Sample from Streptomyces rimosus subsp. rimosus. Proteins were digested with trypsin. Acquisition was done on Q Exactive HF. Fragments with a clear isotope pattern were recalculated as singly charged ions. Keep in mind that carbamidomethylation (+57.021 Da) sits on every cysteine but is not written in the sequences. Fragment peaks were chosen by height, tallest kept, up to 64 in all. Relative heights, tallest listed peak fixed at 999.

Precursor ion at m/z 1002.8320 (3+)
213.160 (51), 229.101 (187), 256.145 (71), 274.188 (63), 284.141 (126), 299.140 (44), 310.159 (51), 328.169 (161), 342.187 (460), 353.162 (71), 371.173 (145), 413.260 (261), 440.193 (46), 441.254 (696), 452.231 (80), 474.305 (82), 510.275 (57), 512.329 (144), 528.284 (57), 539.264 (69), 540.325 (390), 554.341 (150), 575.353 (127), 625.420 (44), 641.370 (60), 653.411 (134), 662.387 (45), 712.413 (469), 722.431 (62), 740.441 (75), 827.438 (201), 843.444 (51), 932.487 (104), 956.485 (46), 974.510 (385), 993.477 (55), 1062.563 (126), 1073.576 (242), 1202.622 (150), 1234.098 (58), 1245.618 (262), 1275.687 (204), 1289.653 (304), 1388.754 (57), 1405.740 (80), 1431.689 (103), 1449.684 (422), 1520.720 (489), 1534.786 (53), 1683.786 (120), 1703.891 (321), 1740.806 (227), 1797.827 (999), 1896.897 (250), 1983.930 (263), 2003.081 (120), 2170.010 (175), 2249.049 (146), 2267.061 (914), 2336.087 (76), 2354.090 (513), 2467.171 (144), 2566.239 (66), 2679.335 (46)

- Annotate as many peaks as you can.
  213.160: int(LV)
229.101: int(PM)
256.145: int(PW-CO)
274.188: y2
284.141: int(PW)
310.159: b3-H2O
328.169: b3
342.187: int(PML)
353.162: int(SPW-H2O)
371.173: int(SPW)
413.260: a4
441.254: b4
474.305: y4
512.329: a5
528.284: y9-H2O++
540.325: b5
554.341: int(PMLVI)
575.353: y5
641.370: int(PMLVIS)
653.411: b6
712.413: y6
722.431: b7-H2O
740.441: b7
827.438: y7
974.510: y8
1073.576: y9
1202.622: y10
1234.098: y22++
1289.653: y11
1449.684: y12
1520.720: y13
1683.786: y14
1740.806: y15
1797.827: y16
1896.897: y17
1983.930: y18
2170.010: y19
2249.049: y20-H2O
2267.061: y20
2336.087: y21-H2O
2354.090: y21
2467.171: y22
2566.239: y23
2679.335: y24

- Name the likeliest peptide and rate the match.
  VPMLVISPWSVGGYACSEVFDHTSIVR
Confidence: confident
Other possibilities: -